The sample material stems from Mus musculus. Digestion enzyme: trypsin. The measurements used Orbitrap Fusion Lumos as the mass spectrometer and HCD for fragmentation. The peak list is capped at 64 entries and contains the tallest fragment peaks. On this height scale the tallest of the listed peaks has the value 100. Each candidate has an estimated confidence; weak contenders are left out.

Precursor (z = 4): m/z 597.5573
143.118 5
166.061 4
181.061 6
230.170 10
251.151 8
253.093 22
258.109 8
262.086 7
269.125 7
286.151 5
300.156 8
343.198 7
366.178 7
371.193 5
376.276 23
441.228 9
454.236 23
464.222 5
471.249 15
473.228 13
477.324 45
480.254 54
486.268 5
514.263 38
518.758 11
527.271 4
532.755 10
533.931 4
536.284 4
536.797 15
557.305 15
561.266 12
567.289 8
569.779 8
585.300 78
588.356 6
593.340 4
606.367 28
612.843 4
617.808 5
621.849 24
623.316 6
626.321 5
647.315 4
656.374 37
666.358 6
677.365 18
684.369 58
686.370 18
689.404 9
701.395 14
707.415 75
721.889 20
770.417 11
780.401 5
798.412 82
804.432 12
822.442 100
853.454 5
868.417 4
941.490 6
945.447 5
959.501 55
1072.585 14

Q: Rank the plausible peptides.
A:
1. ERVEAVNM[Oxidation]AEGIIHDTETK[TMT6plex]	99%

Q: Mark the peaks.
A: 822.442 y5+; 798.412 b7+; 585.300 b5+; 707.415 y4+; 684.369 b6+; 959.501 y6+; 480.254 y6++; 477.324 y2+; 514.263 b4+; 656.374 a6+; 606.367 y3+; 621.849 y9++; 376.276 y1+; 253.093 internal HD; 721.889 y11++; 686.370 y10++; 677.365 y10-H2O++; 536.797 y7++; 471.249 y6-H2O++; 557.305 a5+; 1072.585 y7+; 473.228 b8++; 804.432 y5-H2O+; 770.417 a7+; 230.170 whole tag; 689.404 y4-H2O+; 567.289 b5-H2O+; 251.151 internal IH; 258.109 internal AEG; 300.156 internal VEA; 262.086 internal NM[Oxidation]; 269.125 b2-NH3+; 366.178 internal IHD; 941.490 y6-H2O+; 588.356 y3-H2O+; 666.358 b6-H2O+; 945.447 b8+; 486.268 a4+; 371.193 internal AEGI; 286.151 b2+; 464.222 b8-H2O++; 780.401 b7-H2O+; 593.340 y8++; 612.843 y9-H2O++

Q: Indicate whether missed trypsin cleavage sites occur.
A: missed=1; after R2.